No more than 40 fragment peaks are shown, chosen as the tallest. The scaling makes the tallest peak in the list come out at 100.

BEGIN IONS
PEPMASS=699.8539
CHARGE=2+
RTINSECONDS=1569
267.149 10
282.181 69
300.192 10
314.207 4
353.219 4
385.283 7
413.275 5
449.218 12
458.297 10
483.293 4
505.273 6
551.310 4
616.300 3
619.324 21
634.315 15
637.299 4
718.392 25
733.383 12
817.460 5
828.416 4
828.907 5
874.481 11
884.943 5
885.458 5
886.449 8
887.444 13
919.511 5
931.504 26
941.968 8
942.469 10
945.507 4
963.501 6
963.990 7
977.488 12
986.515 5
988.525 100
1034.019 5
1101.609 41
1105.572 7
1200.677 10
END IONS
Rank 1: GLDQVSYFVSQR
Estimated confidence: 60%
Other contenders: anything else - 40%
Observed mass: 1397.693 Da
Peak labels:
619.324 y5-NH3
886.449 y7

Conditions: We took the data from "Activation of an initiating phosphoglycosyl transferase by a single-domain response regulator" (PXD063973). The sample under study is from Myxococcus xanthus DK 1622. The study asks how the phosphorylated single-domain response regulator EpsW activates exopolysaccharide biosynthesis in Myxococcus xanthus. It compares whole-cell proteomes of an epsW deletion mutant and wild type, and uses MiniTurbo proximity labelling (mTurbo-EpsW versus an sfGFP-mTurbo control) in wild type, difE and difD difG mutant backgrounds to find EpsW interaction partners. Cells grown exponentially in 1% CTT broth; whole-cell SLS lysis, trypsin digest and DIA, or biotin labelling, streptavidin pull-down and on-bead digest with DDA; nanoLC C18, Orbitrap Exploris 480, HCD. Sample details: strain: DK1622 background; material: cells. Proteins were proteolysed with trypsin. Acquisition: HCD on Orbitrap Exploris 480.